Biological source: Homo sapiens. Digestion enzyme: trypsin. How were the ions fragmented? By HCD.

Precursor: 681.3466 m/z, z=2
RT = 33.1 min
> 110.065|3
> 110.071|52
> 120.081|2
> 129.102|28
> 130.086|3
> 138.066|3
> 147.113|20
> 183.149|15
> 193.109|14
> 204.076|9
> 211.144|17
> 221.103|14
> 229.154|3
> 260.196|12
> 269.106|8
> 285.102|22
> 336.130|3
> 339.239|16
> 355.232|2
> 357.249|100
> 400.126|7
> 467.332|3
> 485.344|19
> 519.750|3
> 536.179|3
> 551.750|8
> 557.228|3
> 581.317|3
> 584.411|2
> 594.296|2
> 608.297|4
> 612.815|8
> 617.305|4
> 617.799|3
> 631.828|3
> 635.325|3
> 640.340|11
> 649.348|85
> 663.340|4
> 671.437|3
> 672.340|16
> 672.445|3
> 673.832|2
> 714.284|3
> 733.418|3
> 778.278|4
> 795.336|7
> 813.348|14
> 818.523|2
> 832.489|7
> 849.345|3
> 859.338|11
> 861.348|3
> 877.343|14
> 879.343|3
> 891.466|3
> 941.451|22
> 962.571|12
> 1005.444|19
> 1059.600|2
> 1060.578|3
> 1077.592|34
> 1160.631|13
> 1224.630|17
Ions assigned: 147.113 (y1); 260.196 (y2); 357.249 (y3); 485.344 (y4); 584.411 (y5); 671.437 (y6); 818.523 (y7); 962.571 (y9); 1077.592 (y10); 1224.630 (y11); 612.815 (y11^2+); 285.102 (b2); 400.126 (b3); 778.278 (b7); 877.343 (b8); 1005.444 (b9); 551.750 (b10^2+); 608.297 (b11^2+); 129.102 (y1-H2O); 130.086 (y1-NH3); 339.239 (y3-H2O); 467.332 (y4-H2O); 1059.600 (y10-H2O); 1060.578 (y10-NH3); 1160.631 (y11-CH4SO); 221.103 (b2-CH4SO); 336.130 (b3-CH4SO); 714.284 (b7-CH4SO); 813.348 (b8-CH4SO); 859.338 (b8-H2O); 941.451 (b9-CH4SO); 649.348 (p-CH4SO^2+); 672.340 (p-H2O^2+); 183.149 (internal PL-CO); 211.144 (internal PL); 110.071 (imm(H)); 120.081 (imm(F))
Top candidate: HM(+15.99)DGSFSVKPLK, 99%
Mods: oxidation on M2; Molecular formula: C60H96N16O18S; Precursor error: -1.7 ppm; Share of listed intensity explained: 84%; Bond coverage: 10 of 11; Taxon: Homo sapiens; Precursor neutral mass: 1360.679 Da